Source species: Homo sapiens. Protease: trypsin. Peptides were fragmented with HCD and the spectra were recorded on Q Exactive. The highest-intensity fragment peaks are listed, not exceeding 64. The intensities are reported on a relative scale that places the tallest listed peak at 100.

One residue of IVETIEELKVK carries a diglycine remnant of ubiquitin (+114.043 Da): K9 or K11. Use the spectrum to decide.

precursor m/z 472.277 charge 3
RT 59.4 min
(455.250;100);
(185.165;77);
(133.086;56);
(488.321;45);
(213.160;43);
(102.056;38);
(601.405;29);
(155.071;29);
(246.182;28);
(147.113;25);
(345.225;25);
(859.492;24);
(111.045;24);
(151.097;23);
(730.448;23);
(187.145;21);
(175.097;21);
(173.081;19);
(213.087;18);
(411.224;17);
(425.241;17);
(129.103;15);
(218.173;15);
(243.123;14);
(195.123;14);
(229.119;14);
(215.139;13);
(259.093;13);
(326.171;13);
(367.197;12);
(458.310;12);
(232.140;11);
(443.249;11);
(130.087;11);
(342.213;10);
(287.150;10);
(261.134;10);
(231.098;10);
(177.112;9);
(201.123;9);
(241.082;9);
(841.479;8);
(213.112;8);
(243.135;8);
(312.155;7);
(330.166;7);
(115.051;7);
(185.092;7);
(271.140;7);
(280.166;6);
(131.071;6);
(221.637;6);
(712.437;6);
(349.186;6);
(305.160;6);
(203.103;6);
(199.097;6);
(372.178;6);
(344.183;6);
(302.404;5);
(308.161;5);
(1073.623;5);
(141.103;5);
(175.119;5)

K9 accounts for y1+ at 147.113 and y2+ at 246.182, which K11 cannot do. The peptide is IVETIEELK(gg)VK, with the modification on K9.

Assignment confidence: 99%
Assigned peaks:
185.165	a2+
488.321	y3+
213.160	b2+
102.056	imm. E
601.405	y4+
246.182	y2+
147.113	y1+
859.492	y6+
730.448	y5+
425.241	b4-H2O+
129.103	y1-H2O+
326.171	internal ETI-H2O
443.249	b4+
130.087	y1-NH3+
841.479	y6-H2O+
312.155	internal VET-H2O
330.166	internal VET
712.437	y5-H2O+
372.178	internal IEE
344.183	internal ETI
1073.623	y8+